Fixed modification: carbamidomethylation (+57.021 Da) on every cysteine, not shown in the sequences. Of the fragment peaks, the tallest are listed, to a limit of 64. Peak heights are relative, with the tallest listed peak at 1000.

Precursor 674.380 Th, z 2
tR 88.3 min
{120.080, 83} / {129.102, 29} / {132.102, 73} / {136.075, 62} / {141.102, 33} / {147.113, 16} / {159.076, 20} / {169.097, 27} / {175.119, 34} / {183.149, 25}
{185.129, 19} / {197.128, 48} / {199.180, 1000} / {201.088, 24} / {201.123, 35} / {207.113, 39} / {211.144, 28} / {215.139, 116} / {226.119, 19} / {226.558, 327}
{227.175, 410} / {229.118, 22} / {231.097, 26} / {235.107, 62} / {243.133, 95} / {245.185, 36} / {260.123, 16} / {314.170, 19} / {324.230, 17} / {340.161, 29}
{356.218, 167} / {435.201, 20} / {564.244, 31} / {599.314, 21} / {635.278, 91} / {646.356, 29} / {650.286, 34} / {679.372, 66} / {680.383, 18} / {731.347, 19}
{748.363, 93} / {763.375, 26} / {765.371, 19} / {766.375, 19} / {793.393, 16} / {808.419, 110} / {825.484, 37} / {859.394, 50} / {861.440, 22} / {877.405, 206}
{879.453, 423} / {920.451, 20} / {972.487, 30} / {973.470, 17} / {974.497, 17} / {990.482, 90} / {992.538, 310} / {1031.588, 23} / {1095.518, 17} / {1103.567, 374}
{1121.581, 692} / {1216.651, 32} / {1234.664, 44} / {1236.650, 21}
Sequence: LIEIAERYDIL [0.99]
Theoretical neutral mass: 1346.7446 Da; Explained intensity: 70%; Bond coverage: 9 of 10; Precursor neutral mass: 1346.745 Da; Peptide ends: one end was not made by the enzyme; Order not fixed by the main ion series: Y8-D9
Marked peaks: 199.180 a2; 1121.581 y9; 879.453 y7; 227.175 b2; 1103.567 b9; 992.538 y8; 356.218 b3; 215.139 int. IE-CO; 808.419 y6; 243.133 int. IE; 132.102 y1; 679.372 y5; 136.075 Imm-Y; 1234.664 y10; 825.484 b7; 245.185 y2; 201.123 int. DI-CO; 1216.651 b10; 564.244 int. ERYD; 201.088 int. AE; 229.118 int. DI; 861.440 y7-H2O; 314.170 int. EIA; 185.129 int. IA

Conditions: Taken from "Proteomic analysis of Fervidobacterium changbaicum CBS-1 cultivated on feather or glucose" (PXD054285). Sample from Fervidobacterium changbaicum. The sample: strain: CBS-1; genome: CP026721. The proteins had been digested by trypsin. The instrument was Orbitrap Exploris 480.